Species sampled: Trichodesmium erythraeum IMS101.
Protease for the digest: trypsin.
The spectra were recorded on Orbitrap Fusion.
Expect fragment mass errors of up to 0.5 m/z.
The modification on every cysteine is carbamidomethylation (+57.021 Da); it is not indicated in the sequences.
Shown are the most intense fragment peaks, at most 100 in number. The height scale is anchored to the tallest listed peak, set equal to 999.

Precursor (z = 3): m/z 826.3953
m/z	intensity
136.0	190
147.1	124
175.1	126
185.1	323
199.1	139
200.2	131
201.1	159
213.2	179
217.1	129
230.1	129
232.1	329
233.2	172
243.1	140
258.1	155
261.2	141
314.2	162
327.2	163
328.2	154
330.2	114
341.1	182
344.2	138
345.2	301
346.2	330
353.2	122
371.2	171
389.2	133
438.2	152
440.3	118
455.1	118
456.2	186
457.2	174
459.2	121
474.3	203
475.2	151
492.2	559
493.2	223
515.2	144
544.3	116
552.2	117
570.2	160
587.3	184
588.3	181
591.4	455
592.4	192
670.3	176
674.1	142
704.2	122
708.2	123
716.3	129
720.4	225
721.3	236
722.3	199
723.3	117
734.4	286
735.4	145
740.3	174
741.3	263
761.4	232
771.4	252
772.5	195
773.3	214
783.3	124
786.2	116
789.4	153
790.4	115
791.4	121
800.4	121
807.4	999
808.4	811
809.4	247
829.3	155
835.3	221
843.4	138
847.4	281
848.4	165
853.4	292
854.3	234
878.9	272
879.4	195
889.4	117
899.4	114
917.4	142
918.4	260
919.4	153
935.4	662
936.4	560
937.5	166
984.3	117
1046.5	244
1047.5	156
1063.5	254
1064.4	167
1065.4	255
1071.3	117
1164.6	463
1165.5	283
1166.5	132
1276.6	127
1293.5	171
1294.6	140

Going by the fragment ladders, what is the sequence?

Precursor at m/z 826.3953 and 3+, hence neutral mass 2476.164 Da.

y series | from C-terminus | start H2O + H+ (19.018):
y1 175.1: +156.1 = R
y2 232.1: +57.0 = G
y3 345.2: +113.1 = L/I
y4 492.2: +147.0 = F
y5 591.4: +99.2 = V
y6 720.4: +129.0 = E
y7 807.4: +87.0 = S
y8 935.4: +128.0 = K/Q
y9 1063.5: +128.1 = K/Q
y10 1164.6: +101.1 = T
y11 1293.5: +128.9 = E
Last y ion to whole peptide (MH+): 1183.7 = unidentified residues

b series, N-terminal residue first, counted from a proton (1.007):
b(n) 455.1: +454.1 = unidentified residues
b(n) 570.2: +115.1 = D
b(n) 740.3: +170.1 = a mass that would fit A + V, or G + L/I
b(n) 853.4: +113.1 = L/I
b(n) 984.3: +130.9 = M
b(n) 1071.3: +87.0 = S

Given the precursor mass, the b ion at 1071.3 and the y ion at 1293.5 break bonds that are 113.4 apart: L/I

Partial sequence: [gap 454.1]D[gap 170.1]LMSLET(K/Q)(K/Q)SEVFLGR. L is written for L/I.

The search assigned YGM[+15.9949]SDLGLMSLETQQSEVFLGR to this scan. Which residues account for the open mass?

YGM[+15.9949]S accounts for the 454.1 gap (calc. 454.152).
LG accounts for the 170.1 gap (calc. 170.106).
Its calculated mass is 2476.161 Da, and the precursor gives 2476.164.

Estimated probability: 99%
Fragment matches: 175.1 (y1), 232.1 (y2), 345.2 (y3), 492.2 (y4), 591.4 (y5), 720.4 (y6), 807.4 (y7), 935.4 (y8), 1063.5 (y9), 1164.6 (y10), 1293.5 (y11), 455.1 (b4), 570.2 (b5), 740.3 (b7), 853.4 (b8), 984.3 (b9), 1071.3 (b10), 879.4 (b16 2+), 327.2 (y3-H2O), 474.3 (y4-H2O), 789.4 (y7-H2O), 917.4 (y8-H2O), 918.4 (y8-NH3), 835.3 (b8-H2O), 1046.5 (y9-NH3 or y19-H2O 2+), 136.0 (immonium Y), 493.2 (y4 iso1), 592.4 (y5 iso1), 919.4 (y8-NH3 iso1), 1064.4 (y9 iso1), 1165.5 (y10 iso1), 1294.6 (y11 iso1)